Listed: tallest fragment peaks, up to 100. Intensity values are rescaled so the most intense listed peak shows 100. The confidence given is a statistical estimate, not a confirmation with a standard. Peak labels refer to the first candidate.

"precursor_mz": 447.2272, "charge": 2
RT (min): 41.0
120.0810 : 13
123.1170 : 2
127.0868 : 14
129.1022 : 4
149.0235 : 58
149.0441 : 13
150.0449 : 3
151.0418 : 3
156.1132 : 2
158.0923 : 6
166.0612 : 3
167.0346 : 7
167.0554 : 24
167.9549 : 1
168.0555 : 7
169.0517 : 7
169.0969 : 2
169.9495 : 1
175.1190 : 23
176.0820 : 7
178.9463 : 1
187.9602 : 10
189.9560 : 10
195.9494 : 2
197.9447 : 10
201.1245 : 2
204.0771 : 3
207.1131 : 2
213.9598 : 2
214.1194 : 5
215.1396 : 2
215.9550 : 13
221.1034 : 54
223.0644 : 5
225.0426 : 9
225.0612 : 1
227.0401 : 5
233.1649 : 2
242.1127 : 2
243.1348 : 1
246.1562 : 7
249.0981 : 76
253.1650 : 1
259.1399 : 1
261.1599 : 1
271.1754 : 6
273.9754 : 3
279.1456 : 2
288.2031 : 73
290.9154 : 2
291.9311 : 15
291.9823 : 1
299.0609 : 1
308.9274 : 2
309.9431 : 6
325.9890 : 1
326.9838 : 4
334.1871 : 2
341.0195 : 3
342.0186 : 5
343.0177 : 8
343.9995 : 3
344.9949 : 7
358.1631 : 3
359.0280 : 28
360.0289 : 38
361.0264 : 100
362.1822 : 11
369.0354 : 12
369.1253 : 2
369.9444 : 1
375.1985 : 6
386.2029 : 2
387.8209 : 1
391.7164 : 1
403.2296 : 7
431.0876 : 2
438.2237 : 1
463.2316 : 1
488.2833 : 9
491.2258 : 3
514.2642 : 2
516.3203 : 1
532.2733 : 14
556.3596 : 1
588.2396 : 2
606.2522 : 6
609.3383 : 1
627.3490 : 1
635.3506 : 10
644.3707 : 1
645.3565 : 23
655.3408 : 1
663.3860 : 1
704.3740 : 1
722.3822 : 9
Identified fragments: 158.09 is y1-NH3+, 175.12 is y1+, 221.10 is a2+, 249.10 is b2+, 271.18 is y2-NH3+, 288.20 is y2+, 334.19 is a3+, 358.16 is int. LED, 362.18 is b3+, 386.20 is y3-NH3+, 403.23 is y3+, 438.22 is precursor-H2O++, 463.23 is a4+, 491.23 is b4+, 514.26 is y4-H2O+, 532.27 is y4+, 588.24 is b5-H2O+, 606.25 is b5+, 627.35 is y5-H2O+, 645.36 is y5+
Sequence: [Gln->pyro-Glu]-QHLEDLR
Estimated confidence: almost certain, 99%
Modified residues: cyclisation to pyroglutamate on the N-terminus
Monoisotopic mass: 892.4403 Da
Precursor error: -0.5 ppm
Species: Salpingoeca rosetta
Neutral mass: 892.440 Da
Residues the ladder does not order: Q1-H2

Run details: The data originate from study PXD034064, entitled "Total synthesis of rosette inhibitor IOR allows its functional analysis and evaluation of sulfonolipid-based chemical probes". For digestion, trypsin was used.